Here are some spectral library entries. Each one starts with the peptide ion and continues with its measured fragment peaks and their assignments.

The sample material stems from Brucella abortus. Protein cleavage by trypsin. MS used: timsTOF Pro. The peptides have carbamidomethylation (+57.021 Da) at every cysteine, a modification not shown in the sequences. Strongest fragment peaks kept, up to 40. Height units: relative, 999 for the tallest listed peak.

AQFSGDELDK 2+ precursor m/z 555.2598
200.104	23	b2
260.076	22	?
262.139	85	y2
285.122	31	?
347.171	80	b3
361.136	22	?
374.172	25	?
375.222	65	y3
389.127	22	?
393.728	46	?
446.703	35	y8-H2O++
458.234	40	?
473.163	28	?
490.183	41	?
502.217	63	?
504.264	162	y4
505.734	24	?
519.745	24	y9++
572.204	31	?
592.258	29	?
619.298	100	y5
631.265	24	?
649.282	78	?
651.224	23	?
676.315	320	y6
735.381	22	?
763.347	614	y7
764.305	123	?
782.376	80	?
805.418	126	?
874.368	24	?
892.411	28	y8-H2O
904.488	87	?
910.387	29	?
910.415	999	y8
910.423	69	?
976.522	42	?
1020.465	171	y9-H2O
1021.446	145	y9-NH3
1074.467	149	?
Chance of being right: 0.99

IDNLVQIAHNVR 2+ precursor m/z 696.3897
229.119	74	b2
229.175	62	?
296.193	35	?
309.154	41	?
325.152	47	b3-H2O
325.166	33	?
343.159	211	b3
388.228	122	y3
428.252	76	a4
442.230	68	DNLV internal
456.246	120	b4
457.238	55	?
468.786	65	?
469.270	34	?
525.288	148	y4
525.314	32	y9++
527.279	30	?
528.327	39	?
538.292	27	b5-NH3
542.902	32	?
549.285	26	?
555.321	82	b5
582.328	136	y10++
592.282	44	?
596.327	281	y5
623.387	25	?
639.843	72	y11++
666.345	29	b6-NH3
679.366	36	?
684.377	36	?
688.378	50	?
709.412	182	y6
769.457	29	?
796.453	114	b7
837.465	580	y7
849.438	30	?
936.536	251	y8
1005.578	33	?
1125.527	34	?
1391.773	999	prec
Chance of being right: 0.99

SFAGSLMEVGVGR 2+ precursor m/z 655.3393
246.113	60	?
257.199	55	?
286.158	68	?
301.331	73	?
335.646	87	?
350.033	80	?
388.228	209	y4
396.763	60	?
415.149	55	?
426.741	61	?
486.219	55	?
487.294	163	y5
488.306	73	?
500.247	85	?
505.228	55	?
505.264	64	?
506.714	66	?
506.732	59	?
509.023	56	?
522.121	59	?
528.283	55	?
530.258	63	?
530.287	55	?
538.799	60	?
567.282	59	?
594.411	63	?
616.340	204	y6
625.798	56	?
633.777	62	?
635.269	55	?
747.380	999	y7
749.370	96	?
795.431	64	?
808.428	60	?
809.424	71	?
860.465	277	y8
947.498	165	y9
1004.518	390	y10
1075.560	275	y11
1078.568	101	?
Chance of being right: 0.90

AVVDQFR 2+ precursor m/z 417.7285
197.164	39	?
215.103	46	VD internal
244.095	27	?
244.165	31	?
250.124	36	?
273.648	37	?
294.180	24	?
298.101	33	?
305.162	48	y2-NH3
334.177	37	?
338.661	36	?
343.162	36	VDQ internal
373.156	26	?
389.126	32	?
391.735	39	?
393.194	32	?
433.222	28	y3-NH3
445.193	25	?
446.263	23	?
450.246	332	y3
463.183	31	?
477.255	24	?
488.214	33	?
516.269	26	?
517.230	23	?
531.219	75	?
548.247	24	y4-NH3
565.271	356	y4
571.188	33	?
577.248	25	?
619.330	53	?
621.290	29	?
635.353	25	?
648.323	39	?
664.342	999	y5
666.329	41	?
674.311	34	?
689.337	26	?
734.408	28	?
763.409	28	y6
Chance of being right: 0.99

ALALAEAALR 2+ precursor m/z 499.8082
256.146	69	?
256.166	83	b3
327.202	46	?
341.255	50	?
358.189	38	?
359.238	38	y3
371.186	34	?
372.227	37	y7++
373.210	92	?
385.219	38	?
395.265	52	?
402.029	32	?
430.278	200	y4
435.276	34	?
440.023	37	?
445.795	43	?
451.181	53	?
478.186	43	?
488.291	50	?
536.273	38	?
554.266	38	?
559.320	209	y5
591.357	37	?
595.342	35	?
630.358	999	y6
630.384	104	?
638.349	110	?
641.361	48	?
649.369	49	?
654.353	46	?
666.378	37	?
682.419	49	?
729.469	72	?
743.440	230	y7
766.394	38	?
780.477	33	?
814.479	442	y8
819.426	41	?
828.536	45	?
971.450	35	?
Chance of being right: 0.90